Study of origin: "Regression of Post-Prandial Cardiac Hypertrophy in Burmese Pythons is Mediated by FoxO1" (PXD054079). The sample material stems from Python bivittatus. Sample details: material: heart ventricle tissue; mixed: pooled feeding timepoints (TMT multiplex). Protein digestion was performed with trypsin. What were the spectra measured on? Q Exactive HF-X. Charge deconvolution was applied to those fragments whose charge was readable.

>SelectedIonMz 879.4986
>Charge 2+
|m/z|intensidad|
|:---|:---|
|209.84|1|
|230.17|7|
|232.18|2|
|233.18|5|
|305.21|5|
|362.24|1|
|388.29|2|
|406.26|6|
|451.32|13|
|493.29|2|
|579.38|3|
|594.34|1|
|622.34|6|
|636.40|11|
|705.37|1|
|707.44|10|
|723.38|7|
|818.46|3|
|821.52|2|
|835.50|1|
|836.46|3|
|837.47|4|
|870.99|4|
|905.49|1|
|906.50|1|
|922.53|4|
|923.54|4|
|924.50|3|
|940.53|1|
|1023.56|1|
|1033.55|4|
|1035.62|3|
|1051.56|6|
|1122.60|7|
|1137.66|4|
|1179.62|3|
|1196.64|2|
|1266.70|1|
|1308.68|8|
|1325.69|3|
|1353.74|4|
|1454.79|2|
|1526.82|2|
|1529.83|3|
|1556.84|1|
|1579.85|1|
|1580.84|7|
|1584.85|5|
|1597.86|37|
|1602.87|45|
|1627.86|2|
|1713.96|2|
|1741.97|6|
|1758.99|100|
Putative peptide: [+304.2071]-TSETLSQAGQK[+304.2071] (prob. 99%)
Molecular formula: C62[13C]14H130N16[15N]4O26
Monoisotopic mass: 1756.9816 Da
Precursor mass error: +0.6 ppm
Share of listed intensity explained: 29%
Bond coverage: 10 of 10
Protein match: Tumor protein D52 (TPD52, A0A9F5J2T5)
Position in protein: 102-112
Protein's organism: Python bivittatus
Measured neutral mass: 1756.983 Da
Peak assignments:
451.32  y1 +K[+304.2071]
579.38  y2 +Q
636.40  y3 +G
707.44  y4 +A
835.50  y5 +Q
922.53  y6 +S
1035.62  y7 +L
406.26  b1 +[+304.2071]-T
493.29  b2 +S
622.34  b3 +E
723.38  b4 +T
836.46  b5 +L
1051.56  b7 +SQ
1122.60  b8 +A
1179.62  b9 +G
705.37  b4-H2O
818.46  b5-H2O
905.49  b6-H2O
1033.55  b7-H2O
594.34  a3
1023.56  a7
305.21  tag ion
923.54  y6 M+1